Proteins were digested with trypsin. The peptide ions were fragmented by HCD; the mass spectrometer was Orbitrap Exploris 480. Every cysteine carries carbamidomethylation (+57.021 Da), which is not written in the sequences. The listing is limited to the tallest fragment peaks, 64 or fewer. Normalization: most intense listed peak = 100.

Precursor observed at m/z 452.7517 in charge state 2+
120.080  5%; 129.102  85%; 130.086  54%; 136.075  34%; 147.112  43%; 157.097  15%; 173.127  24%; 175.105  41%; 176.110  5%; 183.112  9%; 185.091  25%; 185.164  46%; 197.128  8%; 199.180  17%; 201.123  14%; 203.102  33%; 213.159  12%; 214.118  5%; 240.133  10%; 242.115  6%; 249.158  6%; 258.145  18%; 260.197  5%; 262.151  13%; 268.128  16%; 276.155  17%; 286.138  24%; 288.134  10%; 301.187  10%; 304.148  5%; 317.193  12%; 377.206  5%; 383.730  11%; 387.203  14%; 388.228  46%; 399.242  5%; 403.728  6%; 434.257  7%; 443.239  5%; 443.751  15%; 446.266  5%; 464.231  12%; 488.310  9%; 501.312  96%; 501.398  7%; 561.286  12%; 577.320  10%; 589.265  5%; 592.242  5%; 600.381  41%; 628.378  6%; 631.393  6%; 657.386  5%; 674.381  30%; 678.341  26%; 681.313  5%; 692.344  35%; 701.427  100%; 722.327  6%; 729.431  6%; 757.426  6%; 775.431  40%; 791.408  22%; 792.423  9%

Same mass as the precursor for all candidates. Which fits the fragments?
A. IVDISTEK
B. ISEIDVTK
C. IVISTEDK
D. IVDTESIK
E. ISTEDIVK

A; IVDISTEK. Totals of matched b and y ions: 8 for A, 3 for B, 4 for C, 6 for D and 3 for E.

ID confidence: 99%
Fragment matches:
129.102 y1-H2O
130.086 y1-NH3
147.112 y1
185.164 a2
213.159 b2
258.145 y2-H2O
276.155 y2
377.206 y3
387.203 y7-H2O(2+)
443.751 precursor-H2O(2+)
464.231 y4
577.320 y5
692.344 y6
791.408 y7